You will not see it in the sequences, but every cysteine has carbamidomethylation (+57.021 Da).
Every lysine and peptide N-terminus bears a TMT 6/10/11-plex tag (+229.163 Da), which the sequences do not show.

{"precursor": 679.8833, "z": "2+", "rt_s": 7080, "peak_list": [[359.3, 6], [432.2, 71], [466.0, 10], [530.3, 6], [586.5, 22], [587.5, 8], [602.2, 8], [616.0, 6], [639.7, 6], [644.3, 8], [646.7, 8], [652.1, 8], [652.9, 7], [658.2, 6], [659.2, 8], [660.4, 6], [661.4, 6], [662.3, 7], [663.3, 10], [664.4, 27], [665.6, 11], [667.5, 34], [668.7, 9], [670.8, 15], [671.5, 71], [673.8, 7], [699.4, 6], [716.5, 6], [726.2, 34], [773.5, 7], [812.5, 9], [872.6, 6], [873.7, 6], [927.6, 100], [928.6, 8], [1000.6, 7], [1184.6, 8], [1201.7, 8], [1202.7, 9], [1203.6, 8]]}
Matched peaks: 432.2 [y(3) +WAR], 773.5 [y(6) +LLD], 872.6 [y(7) +V], 1000.6 [y(8) +Q], 359.3 [b(1) +E], 586.5 [b(3) +QV], 699.4 [b(4) +L], 812.5 [b(5) +L], 927.6 [b(6) +D], 1184.6 [b(8) +WA], 530.3 [y(4)-NH3], 670.8 [p-H2O++], 587.5 [b(3) isotope], 928.6 [b(6) isotope]
Peptide: EQVLLDWAR, secure, 99%
Precursor error: -2.7 ppm
Intensity explained: 46%
Bond coverage: 7 of 8
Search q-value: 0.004

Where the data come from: Sampled organism(s): Homo sapiens. The peptides come from proteins digested with trypsin. Acquisition: CID on Orbitrap Fusion Lumos. MS2 resolution: low (0.5 m/z tolerance).